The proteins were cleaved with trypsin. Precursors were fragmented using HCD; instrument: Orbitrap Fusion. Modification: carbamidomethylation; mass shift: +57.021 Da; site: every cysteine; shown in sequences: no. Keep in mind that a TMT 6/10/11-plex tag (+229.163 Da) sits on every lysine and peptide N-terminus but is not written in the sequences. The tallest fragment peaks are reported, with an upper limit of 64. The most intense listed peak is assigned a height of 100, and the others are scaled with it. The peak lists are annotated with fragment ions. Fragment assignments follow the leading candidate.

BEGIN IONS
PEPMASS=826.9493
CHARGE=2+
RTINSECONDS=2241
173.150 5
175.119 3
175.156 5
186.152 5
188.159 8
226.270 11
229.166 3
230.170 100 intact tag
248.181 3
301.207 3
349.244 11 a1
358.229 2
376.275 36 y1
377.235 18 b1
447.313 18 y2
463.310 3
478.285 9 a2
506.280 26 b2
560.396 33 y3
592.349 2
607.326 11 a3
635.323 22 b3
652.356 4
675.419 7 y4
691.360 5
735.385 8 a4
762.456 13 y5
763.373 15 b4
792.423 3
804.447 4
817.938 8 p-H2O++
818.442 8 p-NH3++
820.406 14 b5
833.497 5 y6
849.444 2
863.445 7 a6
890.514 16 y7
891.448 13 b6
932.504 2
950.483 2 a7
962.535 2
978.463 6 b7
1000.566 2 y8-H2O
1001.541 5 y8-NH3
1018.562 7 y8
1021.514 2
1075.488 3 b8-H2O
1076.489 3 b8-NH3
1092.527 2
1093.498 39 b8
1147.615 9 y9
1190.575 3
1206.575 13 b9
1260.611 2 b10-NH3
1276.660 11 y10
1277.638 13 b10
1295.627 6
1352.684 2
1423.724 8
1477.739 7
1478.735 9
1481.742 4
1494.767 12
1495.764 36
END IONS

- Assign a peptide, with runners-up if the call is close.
  FEEQGASDLAK - 99%